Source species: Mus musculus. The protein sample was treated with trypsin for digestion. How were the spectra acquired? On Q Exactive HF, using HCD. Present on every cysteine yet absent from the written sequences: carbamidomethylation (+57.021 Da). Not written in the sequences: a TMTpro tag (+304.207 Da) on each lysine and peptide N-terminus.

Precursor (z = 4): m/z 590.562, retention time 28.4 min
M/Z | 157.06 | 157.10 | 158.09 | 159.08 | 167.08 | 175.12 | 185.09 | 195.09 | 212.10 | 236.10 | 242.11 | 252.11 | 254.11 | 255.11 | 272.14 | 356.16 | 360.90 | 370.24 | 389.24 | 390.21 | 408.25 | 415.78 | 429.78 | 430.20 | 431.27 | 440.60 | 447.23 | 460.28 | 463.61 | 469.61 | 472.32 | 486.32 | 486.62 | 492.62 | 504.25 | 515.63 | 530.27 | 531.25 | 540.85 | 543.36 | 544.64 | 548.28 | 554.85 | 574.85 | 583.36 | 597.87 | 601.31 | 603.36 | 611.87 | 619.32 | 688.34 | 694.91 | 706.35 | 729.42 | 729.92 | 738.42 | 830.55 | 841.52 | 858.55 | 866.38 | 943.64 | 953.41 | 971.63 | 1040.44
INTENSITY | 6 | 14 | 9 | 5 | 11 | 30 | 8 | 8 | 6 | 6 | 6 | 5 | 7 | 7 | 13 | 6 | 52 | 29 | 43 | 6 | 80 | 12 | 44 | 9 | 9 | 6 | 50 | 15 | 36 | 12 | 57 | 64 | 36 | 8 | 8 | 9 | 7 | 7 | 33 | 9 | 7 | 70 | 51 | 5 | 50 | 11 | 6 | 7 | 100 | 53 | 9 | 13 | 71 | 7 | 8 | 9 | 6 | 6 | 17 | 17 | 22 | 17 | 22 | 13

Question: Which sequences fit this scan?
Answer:
  RVLGQLHGGPSSCSATGTNR (confident)

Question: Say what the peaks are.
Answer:
611.87,b9(2+)
408.25,b9(3+)
706.35,y7
548.28,y5
486.32,b6(2+)
619.32,y6
554.85,b7(2+)
447.23,y4
583.36,b8(2+)
429.78,b5(2+)
389.24,b8(3+)
175.12,y1
370.24,b7(3+)
943.64,a6
971.63,b6
953.41,y9
858.55,b5
866.38,y8
157.10,int. PS-28
272.14,y2-17
694.91,b11-18(2+)
1040.44,y10
469.61,b11(3+)
167.08,int. PS-18
738.42,b12-18(2+)
430.20,y4-17
543.36,b2-17
158.09,y1-17
688.34,y7-18
195.09,int. HG
185.09,int. PS
531.25,y5-17
603.36,b9-17(2+)
530.27,y5-18
601.31,y6-18
440.60,b10(3+)
390.21,y3
212.10,int. GGP
242.11,int. GPS
830.55,a5
841.52,b5-17
252.11,int. HGG
574.85,b8-17(2+)
159.08,int. SA

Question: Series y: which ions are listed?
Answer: y1, y3, y4, y5, y6, y7, y8, y9 and y10.

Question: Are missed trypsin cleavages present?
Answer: Cleavage was missed after R1, for a total of 1.